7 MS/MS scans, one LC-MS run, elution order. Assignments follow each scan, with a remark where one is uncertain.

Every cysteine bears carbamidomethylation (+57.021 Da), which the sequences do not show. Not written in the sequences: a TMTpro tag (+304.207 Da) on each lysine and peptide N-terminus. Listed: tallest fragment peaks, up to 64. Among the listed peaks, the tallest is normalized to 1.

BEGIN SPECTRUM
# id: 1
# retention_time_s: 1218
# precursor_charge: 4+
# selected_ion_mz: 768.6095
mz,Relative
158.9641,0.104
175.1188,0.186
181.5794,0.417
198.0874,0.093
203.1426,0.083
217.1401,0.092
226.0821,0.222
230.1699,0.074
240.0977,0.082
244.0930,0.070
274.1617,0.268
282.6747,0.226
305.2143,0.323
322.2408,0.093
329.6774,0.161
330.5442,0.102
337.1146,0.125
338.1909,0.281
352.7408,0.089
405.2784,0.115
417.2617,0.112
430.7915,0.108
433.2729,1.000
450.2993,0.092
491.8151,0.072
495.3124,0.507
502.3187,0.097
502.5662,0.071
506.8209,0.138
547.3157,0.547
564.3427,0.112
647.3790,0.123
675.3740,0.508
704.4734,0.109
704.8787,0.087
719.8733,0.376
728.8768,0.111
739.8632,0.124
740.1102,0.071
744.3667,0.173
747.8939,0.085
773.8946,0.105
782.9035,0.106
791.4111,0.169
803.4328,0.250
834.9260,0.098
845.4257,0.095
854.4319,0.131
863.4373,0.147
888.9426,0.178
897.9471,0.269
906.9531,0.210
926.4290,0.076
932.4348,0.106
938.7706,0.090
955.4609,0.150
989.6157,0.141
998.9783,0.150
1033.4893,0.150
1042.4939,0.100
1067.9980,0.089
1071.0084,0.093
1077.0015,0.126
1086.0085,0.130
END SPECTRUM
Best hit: QNQQSSSDS[Phospho]GSSSSSEDERPKR - medium, 75%; or QNQQSSSDSGS[Phospho]SSSSEDERPKR - very low, 10%; or QNQQSSS[Phospho]DSGSSSSSEDERPKR - very low, 5%
Ions assigned (best match):
| m/z | ion |
|---|---|
| 175.1188 | y1 |
| 203.1426 | y2³⁺ |
| 704.4734 | y3 |
| 352.7408 | y3²⁺ |
| 430.7915 | y4²⁺ |
| 989.6157 | y5 |
| 495.3124 | y5²⁺ |
| 330.5442 | y5³⁺ |
| 747.8939 | y10²⁺ |
| 791.4111 | y11²⁺ |
| 834.9260 | y12²⁺ |
| 863.4373 | y13²⁺ |
| 433.2729 | b1 |
| 547.3157 | b2 |
| 675.3740 | b3 |
| 803.4328 | b4 |
| 782.9035 | y11-NH3²⁺ |
| 854.4319 | y13-H2O²⁺ |
| 897.9471 | y14-H3PO4²⁺ |
| 955.4609 | y15-H3PO4²⁺ |
| 998.9783 | y16-H3PO4²⁺ |
| 1042.4939 | y17-H3PO4²⁺ |
| 1086.0085 | y18-H3PO4²⁺ |
| 405.2784 | a1 |
| 647.3790 | a3 |
| 305.2143 | whole tag |

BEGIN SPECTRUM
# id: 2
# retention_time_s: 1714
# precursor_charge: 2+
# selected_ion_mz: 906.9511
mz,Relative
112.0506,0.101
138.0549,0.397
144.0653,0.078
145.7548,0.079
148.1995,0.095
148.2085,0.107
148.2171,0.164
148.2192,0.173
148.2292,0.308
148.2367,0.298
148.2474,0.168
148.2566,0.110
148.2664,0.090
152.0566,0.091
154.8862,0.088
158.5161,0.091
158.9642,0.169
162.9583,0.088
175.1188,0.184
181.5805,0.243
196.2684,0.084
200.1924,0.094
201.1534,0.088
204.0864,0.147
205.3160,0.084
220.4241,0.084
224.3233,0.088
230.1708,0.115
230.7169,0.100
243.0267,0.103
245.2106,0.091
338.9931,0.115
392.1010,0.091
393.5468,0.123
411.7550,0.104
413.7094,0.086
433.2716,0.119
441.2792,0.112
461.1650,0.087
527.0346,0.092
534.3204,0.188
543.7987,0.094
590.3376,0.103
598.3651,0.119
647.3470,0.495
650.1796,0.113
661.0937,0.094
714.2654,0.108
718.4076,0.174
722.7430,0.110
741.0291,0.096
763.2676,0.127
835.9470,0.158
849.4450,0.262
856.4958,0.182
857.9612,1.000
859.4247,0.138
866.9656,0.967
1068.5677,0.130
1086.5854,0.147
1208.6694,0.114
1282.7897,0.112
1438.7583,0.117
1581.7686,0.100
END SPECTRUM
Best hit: QTPRS[Phospho]PDSTANVR - fairly high, 90%
Ions assigned:
| m/z | ion |
|---|---|
| 175.1188 | y1 |
| 647.3470 | y6 |
| 859.4247 | y8 |
| 433.2716 | b1 |
| 534.3204 | b2 |
| 856.4958 | b5-H3PO4 |
| 1068.5677 | b7-H3PO4 |
| 857.9612 | p-H3PO4²⁺ |

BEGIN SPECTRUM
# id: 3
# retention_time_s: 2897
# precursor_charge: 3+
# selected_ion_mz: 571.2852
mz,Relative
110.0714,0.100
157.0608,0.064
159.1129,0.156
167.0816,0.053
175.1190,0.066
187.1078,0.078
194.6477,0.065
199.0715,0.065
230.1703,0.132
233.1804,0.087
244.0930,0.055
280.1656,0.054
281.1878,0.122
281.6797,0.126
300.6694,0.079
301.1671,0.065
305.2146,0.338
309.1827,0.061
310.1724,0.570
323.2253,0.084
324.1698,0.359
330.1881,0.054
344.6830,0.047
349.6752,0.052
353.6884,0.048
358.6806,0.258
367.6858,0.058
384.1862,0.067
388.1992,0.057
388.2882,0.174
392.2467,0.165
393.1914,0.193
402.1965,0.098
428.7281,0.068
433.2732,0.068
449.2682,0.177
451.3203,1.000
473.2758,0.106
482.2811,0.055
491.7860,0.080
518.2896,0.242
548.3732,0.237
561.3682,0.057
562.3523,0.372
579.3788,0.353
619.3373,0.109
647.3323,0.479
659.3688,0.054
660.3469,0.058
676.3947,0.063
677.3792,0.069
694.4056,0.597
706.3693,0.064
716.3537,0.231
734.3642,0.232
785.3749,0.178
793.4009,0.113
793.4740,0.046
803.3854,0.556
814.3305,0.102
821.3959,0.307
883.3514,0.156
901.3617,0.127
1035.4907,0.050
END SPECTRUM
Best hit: SGS[Phospho]ESSVDQK - high, 99%
Ions assigned:
| m/z | ion |
|---|---|
| 451.3203 | y1 |
| 579.3788 | y2 |
| 694.4056 | y3 |
| 793.4740 | y4 |
| 392.2467 | b1 |
| 449.2682 | b2 |
| 561.3682 | y2-H2O |
| 562.3523 | y2-NH3 |
| 281.6797 | y2-NH3²⁺ |
| 676.3947 | y3-H2O |
| 677.3792 | y3-NH3 |
| 518.2896 | b3-H3PO4 |
| 647.3323 | b4-H3PO4 |
| 734.3642 | b5-H3PO4 |
| 814.3305 | b5-H2O |
| 821.3959 | b6-H3PO4 |
| 901.3617 | b6-H2O |
| 1035.4907 | b8-H3PO4 |
| 159.1129 | SV-CO internal |
| 187.1078 | SV internal |
| 244.0930 | DQ internal |
| 305.2146 | whole tag |

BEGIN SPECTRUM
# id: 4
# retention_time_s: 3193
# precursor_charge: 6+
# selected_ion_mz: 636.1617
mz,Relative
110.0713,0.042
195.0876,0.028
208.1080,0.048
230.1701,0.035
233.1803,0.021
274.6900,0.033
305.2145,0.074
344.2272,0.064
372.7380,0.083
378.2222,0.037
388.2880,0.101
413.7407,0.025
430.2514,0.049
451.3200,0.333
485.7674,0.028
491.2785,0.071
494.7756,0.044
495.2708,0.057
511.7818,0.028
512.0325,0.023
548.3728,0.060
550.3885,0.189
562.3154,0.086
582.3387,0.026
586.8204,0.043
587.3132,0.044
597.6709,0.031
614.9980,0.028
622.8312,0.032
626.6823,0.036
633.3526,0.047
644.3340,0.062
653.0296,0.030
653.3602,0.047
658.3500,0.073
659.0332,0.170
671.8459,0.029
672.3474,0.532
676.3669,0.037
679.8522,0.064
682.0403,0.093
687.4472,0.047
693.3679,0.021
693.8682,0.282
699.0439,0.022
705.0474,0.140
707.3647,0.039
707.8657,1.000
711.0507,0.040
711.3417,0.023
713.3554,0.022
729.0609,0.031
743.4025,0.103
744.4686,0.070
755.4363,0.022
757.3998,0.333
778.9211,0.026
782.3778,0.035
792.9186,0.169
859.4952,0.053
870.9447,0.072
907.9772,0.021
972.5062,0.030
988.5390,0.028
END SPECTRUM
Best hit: GEAAAERPGEAAVASS[Phospho]PSKANGQENGHVK - medium, 75%; or GEAAAERPGEAAVAS[Phospho]SPSKANGQENGHVK - very low, 10%; or something unlisted - very low, 15%
Ions assigned (best match):
| m/z | ion |
|---|---|
| 451.3200 | y1 |
| 550.3885 | y2 |
| 687.4472 | y3 |
| 344.2272 | y3²⁺ |
| 744.4686 | y4 |
| 372.7380 | y4²⁺ |
| 586.8204 | y8²⁺ |
| 491.2785 | b2 |
| 562.3154 | b3 |
| 633.3526 | b4 |
| 495.2708 | b7²⁺ |
| 672.3474 | b11²⁺ |
| 707.8657 | b12²⁺ |
| 757.3998 | b13²⁺ |
| 792.9186 | b14²⁺ |
| 485.7674 | y6-NH3²⁺ |
| 972.5062 | b7-NH3 |
| 870.9447 | b16-H3PO4²⁺ |
| 195.0876 | GH internal |
| 859.4952 | PSKANG internal |
| 110.0713 | imm(H) |
| 305.2145 | whole tag |

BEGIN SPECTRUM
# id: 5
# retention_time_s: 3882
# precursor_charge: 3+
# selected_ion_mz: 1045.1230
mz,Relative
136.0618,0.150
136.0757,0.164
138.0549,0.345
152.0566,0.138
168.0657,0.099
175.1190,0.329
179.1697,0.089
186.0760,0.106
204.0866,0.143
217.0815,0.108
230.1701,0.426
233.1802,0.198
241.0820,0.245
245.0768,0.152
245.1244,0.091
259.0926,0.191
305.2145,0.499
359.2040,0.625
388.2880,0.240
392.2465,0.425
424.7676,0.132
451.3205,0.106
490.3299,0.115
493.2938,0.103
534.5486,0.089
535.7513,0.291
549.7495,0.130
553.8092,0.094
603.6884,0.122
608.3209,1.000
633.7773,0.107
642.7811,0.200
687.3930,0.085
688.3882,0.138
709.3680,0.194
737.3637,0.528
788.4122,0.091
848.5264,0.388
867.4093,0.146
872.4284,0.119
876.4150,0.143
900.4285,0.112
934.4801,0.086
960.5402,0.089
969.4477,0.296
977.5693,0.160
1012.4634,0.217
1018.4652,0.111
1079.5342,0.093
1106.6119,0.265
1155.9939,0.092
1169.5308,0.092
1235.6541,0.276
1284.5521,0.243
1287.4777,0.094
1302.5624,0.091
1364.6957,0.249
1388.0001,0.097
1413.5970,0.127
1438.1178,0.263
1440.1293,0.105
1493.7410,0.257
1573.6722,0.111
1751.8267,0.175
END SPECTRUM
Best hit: STDEYS[Phospho]EADEEEEEEEGKPSR - high, 99%
Ions assigned:
| m/z | ion |
|---|---|
| 175.1190 | y1 |
| 359.2040 | y3 |
| 848.5264 | y5 |
| 424.7676 | y5²⁺ |
| 977.5693 | y6 |
| 1106.6119 | y7 |
| 553.8092 | y7²⁺ |
| 1235.6541 | y8 |
| 1364.6957 | y9 |
| 1493.7410 | y10 |
| 1751.8267 | y12 |
| 876.4150 | y12²⁺ |
| 969.4477 | y14²⁺ |
| 392.2465 | b1 |
| 493.2938 | b2 |
| 608.3209 | b3 |
| 737.3637 | b4 |
| 900.4285 | b5 |
| 245.1244 | y2-NH3 |
| 960.5402 | y6-NH3 |
| 867.4093 | y12-H2O²⁺ |
| 1169.5308 | b8-H3PO4 |
| 1284.5521 | b9-H3PO4 |
| 1413.5970 | b10-H3PO4 |
| 709.3680 | a4 |
| 872.4284 | a5 |
| 1012.4634 | p-H3PO4³⁺ |
| 217.0815 | TD internal |
| 241.0820 | EE-H2O internal |
| 245.0768 | DE internal |
| 259.0926 | EE internal |
| 490.3299 | GK internal |
| 136.0757 | imm(Y) |
| 305.2145 | whole tag |

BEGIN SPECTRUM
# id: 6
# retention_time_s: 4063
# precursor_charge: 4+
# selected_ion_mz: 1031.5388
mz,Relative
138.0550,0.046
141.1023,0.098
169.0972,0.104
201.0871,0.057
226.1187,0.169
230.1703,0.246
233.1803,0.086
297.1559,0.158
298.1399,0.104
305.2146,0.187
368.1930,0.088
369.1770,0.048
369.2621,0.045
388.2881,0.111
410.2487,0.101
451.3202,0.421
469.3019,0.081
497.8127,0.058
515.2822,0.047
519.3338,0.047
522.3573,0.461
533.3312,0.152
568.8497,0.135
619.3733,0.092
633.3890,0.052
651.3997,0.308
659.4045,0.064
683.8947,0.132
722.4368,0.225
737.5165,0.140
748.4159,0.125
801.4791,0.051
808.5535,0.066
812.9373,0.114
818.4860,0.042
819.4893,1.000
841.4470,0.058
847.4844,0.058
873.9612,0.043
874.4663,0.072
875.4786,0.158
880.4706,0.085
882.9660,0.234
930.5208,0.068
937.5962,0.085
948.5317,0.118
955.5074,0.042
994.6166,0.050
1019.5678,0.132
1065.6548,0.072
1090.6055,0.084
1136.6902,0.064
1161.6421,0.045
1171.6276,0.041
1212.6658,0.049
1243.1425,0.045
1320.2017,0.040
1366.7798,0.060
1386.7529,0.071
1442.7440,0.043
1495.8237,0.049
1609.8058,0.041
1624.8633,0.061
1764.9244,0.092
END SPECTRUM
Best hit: KAEGAATEEEGT[Phospho]PKESEPQAAAEPAEAK - fairly high, 95%
Ions assigned:
| m/z | ion |
|---|---|
| 451.3202 | y1 |
| 522.3573 | y2 |
| 651.3997 | y3 |
| 722.4368 | y4 |
| 819.4893 | y5 |
| 410.2487 | y5²⁺ |
| 948.5317 | y6 |
| 1019.5678 | y7 |
| 1090.6055 | y8 |
| 1161.6421 | y9 |
| 1386.7529 | y11 |
| 737.5165 | b1 |
| 369.2621 | b1²⁺ |
| 808.5535 | b2 |
| 937.5962 | b3 |
| 469.3019 | b3²⁺ |
| 994.6166 | b4 |
| 497.8127 | b4²⁺ |
| 1065.6548 | b5 |
| 533.3312 | b5²⁺ |
| 1136.6902 | b6 |
| 568.8497 | b6²⁺ |
| 619.3733 | b7²⁺ |
| 1366.7798 | b8 |
| 683.8947 | b8²⁺ |
| 1495.8237 | b9 |
| 748.4159 | b9²⁺ |
| 1624.8633 | b10 |
| 812.9373 | b10²⁺ |
| 841.4470 | b11²⁺ |
| 633.3890 | y3-H2O |
| 801.4791 | y5-H2O |
| 930.5208 | y6-H2O |
| 1764.9244 | b12-H3PO4 |
| 882.9660 | b12-H3PO4²⁺ |
| 1320.2017 | b17-H3PO4²⁺ |
| 141.1023 | PA-CO internal |
| 169.0972 | PA internal |
| 201.0871 | AE internal |
| 226.1187 | PQ internal |
| 297.1559 | PQA internal |
| 298.1399 | AEP internal |
| 368.1930 | PQAA internal |
| 369.1770 | AAEP internal |
| 659.4045 | PKE internal |
| 875.4786 | PKESE internal |
| 305.2146 | whole tag |

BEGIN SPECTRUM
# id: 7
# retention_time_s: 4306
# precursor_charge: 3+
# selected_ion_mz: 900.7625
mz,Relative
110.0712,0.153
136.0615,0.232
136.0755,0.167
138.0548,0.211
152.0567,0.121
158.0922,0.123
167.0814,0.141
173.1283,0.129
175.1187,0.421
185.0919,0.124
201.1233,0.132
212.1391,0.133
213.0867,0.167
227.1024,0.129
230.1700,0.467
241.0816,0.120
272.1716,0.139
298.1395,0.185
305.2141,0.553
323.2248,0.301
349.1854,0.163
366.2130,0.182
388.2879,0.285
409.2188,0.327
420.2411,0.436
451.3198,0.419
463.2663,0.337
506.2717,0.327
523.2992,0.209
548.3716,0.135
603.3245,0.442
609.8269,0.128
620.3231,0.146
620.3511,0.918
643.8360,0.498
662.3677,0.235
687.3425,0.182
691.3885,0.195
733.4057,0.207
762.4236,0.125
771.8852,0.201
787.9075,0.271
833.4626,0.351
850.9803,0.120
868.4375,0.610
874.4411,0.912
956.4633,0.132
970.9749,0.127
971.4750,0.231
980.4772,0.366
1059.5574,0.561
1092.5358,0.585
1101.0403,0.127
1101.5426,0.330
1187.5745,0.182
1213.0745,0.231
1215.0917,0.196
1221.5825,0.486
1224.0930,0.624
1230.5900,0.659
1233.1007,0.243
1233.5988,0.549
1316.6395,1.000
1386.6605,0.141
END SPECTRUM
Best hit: DLEAAGAERS[Phospho]PCPEAAAPPPGPR - high, 99%
Ions assigned:
| m/z | ion |
|---|---|
| 175.1187 | y1 |
| 272.1716 | y2 |
| 523.2992 | y5 |
| 620.3511 | y6 |
| 691.3885 | y7 |
| 762.4236 | y8 |
| 833.4626 | y9 |
| 1059.5574 | y11 |
| 1316.6395 | y13 |
| 420.2411 | b1 |
| 662.3677 | b3 |
| 733.4057 | b4 |
| 158.0922 | y1-NH3 |
| 409.2188 | y4-NH3 |
| 506.2717 | y5-NH3 |
| 603.3245 | y6-NH3 |
| 970.9749 | y20-H3PO4²⁺ |
| 643.8360 | b10-H3PO4²⁺ |
| 956.4633 | b16-H3PO4²⁺ |
| 298.1395 | PEA internal |
| 349.1854 | PPPG internal |
| 305.2141 | whole tag |
| 971.4750 | y20-H3PO4²⁺ 13C |

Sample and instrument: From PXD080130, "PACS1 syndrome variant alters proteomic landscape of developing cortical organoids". The sample material stems from Homo sapiens. Recorded for this sample: material: cortical organoids. The digest was prepared with trypsin. The instrument was Orbitrap Fusion Lumos, and the fragmentation method was HCD.